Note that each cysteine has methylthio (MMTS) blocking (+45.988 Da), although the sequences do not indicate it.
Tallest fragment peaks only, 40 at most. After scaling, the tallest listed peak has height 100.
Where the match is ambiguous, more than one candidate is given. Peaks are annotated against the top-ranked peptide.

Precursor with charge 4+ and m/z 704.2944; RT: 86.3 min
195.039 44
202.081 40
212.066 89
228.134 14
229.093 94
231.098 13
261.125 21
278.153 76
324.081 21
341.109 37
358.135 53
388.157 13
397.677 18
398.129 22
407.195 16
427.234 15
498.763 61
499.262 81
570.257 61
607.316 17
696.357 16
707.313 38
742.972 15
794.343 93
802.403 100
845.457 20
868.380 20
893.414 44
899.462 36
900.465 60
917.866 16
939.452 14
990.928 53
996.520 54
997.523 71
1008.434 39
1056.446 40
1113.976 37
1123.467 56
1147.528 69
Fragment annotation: 229.093 is b2, 794.343 is y6, 212.066 is b2-NH3, 499.262 is int. RNDL, 278.153 is y2, 570.257 is y4, 1123.467 is y9, 358.135 is b3, 990.928 is y16²⁺, 893.414 is y7, 1056.446 is y17²⁺, 202.081 is int. SN, 1008.434 is y8, 707.313 is y5, 341.109 is b3-NH3, 398.129 is b4-NH3, 261.125 is y2-NH3, 868.380 is y14²⁺, 397.677 is y6²⁺, 407.195 is y3, 388.157 is int. SHY
First choice: NNEGSSNMNMNRNDLDDVSHYEMK
Chance of being right: 99%
Close rivals: none
Calculated mass: 2813.1439 Da | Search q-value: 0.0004 | Observed mass: 2813.148 Da | Residues whose order the peaks leave open: G4-N7, N9-M10, N11-L15, M23-K24

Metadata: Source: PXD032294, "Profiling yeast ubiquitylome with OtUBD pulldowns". Origin (species): Saccharomyces cerevisiae. Sample details: material: whole cell lysate, affinity pulldown eluate; medium: YPD; time: mid-exponential phase. Proteolytic enzyme: trypsin. Analysis was carried out on Q Exactive.